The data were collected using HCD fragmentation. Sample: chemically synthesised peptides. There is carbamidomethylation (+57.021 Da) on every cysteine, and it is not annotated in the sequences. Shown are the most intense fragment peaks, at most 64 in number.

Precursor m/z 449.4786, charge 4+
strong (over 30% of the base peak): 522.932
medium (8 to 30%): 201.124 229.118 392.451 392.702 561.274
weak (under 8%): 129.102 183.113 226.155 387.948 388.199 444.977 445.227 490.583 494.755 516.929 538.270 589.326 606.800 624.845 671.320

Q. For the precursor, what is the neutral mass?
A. Neutral mass: 1793.885 Da; formula: (m/z − 1.00728) × 4.

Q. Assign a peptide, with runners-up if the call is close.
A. {"LDPKEHSYYYRPAR": "99%"}

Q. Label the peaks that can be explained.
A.
201.12 a2
226.16 internal PK
229.12 b2
392.45 y12^4+
392.70 y12^4+ isotope
444.98 prec-18^4+
445.23 prec-17^4+
490.58 y11^3+
494.76 y7^2+
522.93 y12^3+
538.27 y8^2+
561.27 y13^3+
606.80 y9^2+
671.32 y10^2+